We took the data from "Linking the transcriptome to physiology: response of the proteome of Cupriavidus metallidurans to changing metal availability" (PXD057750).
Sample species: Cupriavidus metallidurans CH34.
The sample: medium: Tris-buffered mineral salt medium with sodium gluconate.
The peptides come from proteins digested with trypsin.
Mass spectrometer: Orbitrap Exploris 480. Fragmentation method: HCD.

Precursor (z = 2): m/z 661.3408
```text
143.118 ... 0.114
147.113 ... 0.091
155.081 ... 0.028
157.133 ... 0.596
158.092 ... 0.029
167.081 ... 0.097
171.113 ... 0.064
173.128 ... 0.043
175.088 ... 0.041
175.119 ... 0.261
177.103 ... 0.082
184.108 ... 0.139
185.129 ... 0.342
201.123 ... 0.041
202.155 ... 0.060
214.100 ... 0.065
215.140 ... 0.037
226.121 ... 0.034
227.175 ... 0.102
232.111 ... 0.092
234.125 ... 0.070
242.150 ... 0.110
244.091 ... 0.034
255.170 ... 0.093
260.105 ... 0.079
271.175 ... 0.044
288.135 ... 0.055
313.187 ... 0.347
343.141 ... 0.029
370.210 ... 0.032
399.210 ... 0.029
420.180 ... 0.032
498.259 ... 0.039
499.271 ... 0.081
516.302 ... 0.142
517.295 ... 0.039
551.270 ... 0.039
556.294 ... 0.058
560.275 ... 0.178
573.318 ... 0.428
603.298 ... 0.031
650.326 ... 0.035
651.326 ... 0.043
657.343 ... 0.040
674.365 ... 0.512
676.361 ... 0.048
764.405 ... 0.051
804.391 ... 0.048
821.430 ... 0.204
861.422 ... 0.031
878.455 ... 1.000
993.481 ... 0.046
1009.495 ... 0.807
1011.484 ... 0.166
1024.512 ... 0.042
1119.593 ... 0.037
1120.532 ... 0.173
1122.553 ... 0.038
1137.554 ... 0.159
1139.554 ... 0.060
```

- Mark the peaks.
    175.119 y1
  573.318 y5
  674.365 y6
  821.430 y7
  878.455 y8
  1009.495 y9
  1137.554 y10
  185.129 b2
  313.187 b3
  158.092 y1-NH3
  271.175 y2-NH3
  499.271 y4-NH3
  556.294 y5-NH3
  657.343 y6-NH3
  861.422 y8-NH3
  1120.532 y10-NH3
  560.275 y10-H2O^2+
  157.133 a2
  155.081 int. GP
  232.111 int. QM-CO
  242.150 int. LQ
  260.105 int. QM

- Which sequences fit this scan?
  ALQMGFTGPMLR (99%)

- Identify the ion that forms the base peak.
  It is y8 at m/z 878.455: the last 8 residues (GFTGPMLR), charge 1+.

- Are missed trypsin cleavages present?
  No, none.

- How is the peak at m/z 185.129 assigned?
  At m/z 185.129: b2, corresponding to the first 2 residues (AL), charge 1+.